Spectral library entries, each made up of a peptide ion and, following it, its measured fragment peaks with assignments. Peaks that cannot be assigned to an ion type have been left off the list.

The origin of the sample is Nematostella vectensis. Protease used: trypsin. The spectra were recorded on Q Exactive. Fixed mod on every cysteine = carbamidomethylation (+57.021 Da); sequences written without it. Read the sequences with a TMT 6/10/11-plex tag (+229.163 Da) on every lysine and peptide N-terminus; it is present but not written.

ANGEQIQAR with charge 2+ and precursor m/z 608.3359
101.0709=0.34 <Imm-Q>
102.0550=0.08 <Imm-E>
112.0867=0.12 <Imm-R-NH3>
158.0918=0.29 <y1-NH3+>
172.0707=0.03 <internal NG>
172.1078=0.03 <internal QA-CO>
175.1183=0.84 <y1+>
187.0709=0.02 <internal GE>
200.1020=0.03 <internal QA>
214.1550=0.02 <internal QI-CO>
229.1286=0.13 <y2-NH3+>
230.1693=0.78 <tag ion>
242.1493=0.05 <internal QI>
246.1548=0.12 <y2+>
273.2115=0.20 <a1+>
301.1130=0.02 <internal NGE>
301.2057=0.23 <b1+>
357.1862=0.11 <y3-NH3+>
370.2062=0.03 <internal QIQ>
374.2130=0.10 <y3+>
415.2480=0.16 <b2+>
429.1723=0.04 <internal NGEQ>
444.2765=0.04 <a3+>
472.2703=0.14 <b3+>
487.2979=0.08 <y4+>
573.3172=0.09 <a4+>
599.3293=0.11 <p-H2O++>
599.8201=0.37 <p-NH3++>
601.3120=0.51 <b4+>
615.3553=0.20 <y5+>
701.3741=0.13 <a5+>
711.3580=0.06 <b5-H2O+>
729.3698=1.00 <b5+>
744.3963=0.05 <y6+>
801.4163=0.21 <y7+>
814.4568=0.08 <a6+>
825.4257=0.05 <b6-NH3+>
842.4528=0.36 <b6+>
898.4329=0.07 <y8-NH3+>
915.4608=0.31 <y8+>
942.5146=0.06 <a7+>
970.5114=0.29 <b7+>
Chance of being right: 99%

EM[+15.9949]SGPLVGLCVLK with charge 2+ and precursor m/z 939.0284
104.0519=0.11 <Imm-M>
133.0414=0.06 <Imm-C(cam)>
230.1673=1.00 <tag ion>
331.2133=0.15 <a1+>
359.2084=0.17 <b1+>
376.2712=0.57 <y1+>
442.2449=0.05 <b2-CH4SO+>
489.3534=0.17 <y2+>
529.2767=0.05 <b3-CH4SO+>
586.2968=0.10 <b4-CH4SO+>
588.4208=0.07 <y3+>
650.2933=0.05 <b4+>
748.4484=0.10 <y4+>
796.4319=0.11 <b6-CH4SO+>
860.4269=0.08 <b6+>
861.5276=0.05 <y5+>
895.5029=0.12 <b7-CH4SO+>
918.5521=0.32 <y6+>
930.0159=0.04 <p-H2O++>
952.5198=0.06 <b8-CH4SO+>
959.4923=0.06 <b7+>
1017.6188=0.07 <y7+>
1065.5999=0.05 <b9-CH4SO+>
1225.6255=0.05 <b10-CH4SO+>
1227.7506=0.08 <y9+>
1284.7705=0.08 <y10+>
1324.6984=0.06 <b11-CH4SO+>
1371.8051=0.04 <y11+>
1454.8455=0.07 <y12-CH4SO+>
Chance of being right: 99%

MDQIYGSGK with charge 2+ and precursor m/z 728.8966
101.0709=0.03 <Imm-Q>
136.0752=0.17 <Imm-Y>
230.1693=1.00 <tag ion>
244.0923=0.04 <internal DQ>
333.2146=0.13 <a1+>
361.2092=0.18 <b1+>
376.2745=0.16 <y1+>
433.2957=0.19 <y2+>
476.2358=0.81 <b2+>
520.3276=0.12 <y3+>
576.2991=0.10 <a3+>
577.3483=0.43 <y4+>
604.2943=0.55 <b3+>
689.3841=0.17 <a4+>
717.3763=0.36 <b4+>
740.4106=0.56 <y5+>
852.4435=0.04 <a5+>
853.4944=0.17 <y6+>
862.4285=0.02 <b5-H2O+>
880.4403=0.18 <b5+>
937.4608=0.10 <b6+>
963.5406=0.02 <y7-H2O+>
964.5258=0.12 <y7-NH3+>
981.5532=0.28 <y7+>
996.4958=0.04 <a7+>
1006.4802=0.02 <b7-H2O+>
1024.4919=0.09 <b7+>
1081.5123=0.04 <b8+>
1096.5771=0.19 <y8+>
Chance of being right: 99%

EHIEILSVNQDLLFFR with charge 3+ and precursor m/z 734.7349
101.0700=0.02 <Imm-Q>
102.0540=0.02 <Imm-E>
110.0702=0.06 <Imm-H>
120.0795=0.04 <Imm-F>
158.0904=0.02 <y1-NH3+>
159.1110=0.04 <internal SV-CO>
175.1167=0.11 <y1+>
183.1107=0.02 <internal LS-H2O>
187.1053=0.02 <internal SV>
199.1779=0.02 <internal IL-CO>
201.1209=0.03 <internal LS>
215.1364=0.02 <internal IE-CO>
227.1723=0.02 <internal IL>
229.1151=0.01 <internal DL>
230.1673=0.05 <tag ion>
243.1058=0.03 <internal NQ>
243.1311=0.03 <internal IE>
305.1573=0.03 <y2-NH3+>
322.1830=0.05 <y2+>
342.1976=0.01 <internal DLL>
358.1312=0.04 <internal NQD>
359.2080=0.05 <b1+>
417.2342=0.01 <b5-H2O++>
452.2222=0.02 <y3-NH3+>
468.2706=0.03 <a2+>
469.2495=0.07 <y3+>
471.2149=0.01 <internal NQDL>
496.2656=0.39 <b2+>
581.3534=0.04 <a3+>
582.3311=0.05 <y4+>
609.3480=0.19 <b3+>
695.4144=0.14 <y5+>
710.3943=0.10 <a4+>
738.3890=1.00 <b4+>
810.4398=0.07 <y6+>
823.4771=0.10 <a5+>
851.4714=0.33 <b5+>
921.4720=0.02 <y7-NH3+>
938.4965=0.05 <y7+>
964.5545=0.06 <b6+>
1033.5754=0.14 <b7-H2O+>
1035.5103=0.03 <y8-NH3+>
1051.5829=0.03 <b7+>
1052.5387=0.13 <y8+>
1151.6053=0.04 <y9+>
1221.6119=0.02 <y10-NH3+>
1238.6377=0.11 <y10+>
1351.7194=0.03 <y11+>
Chance of being right: 99%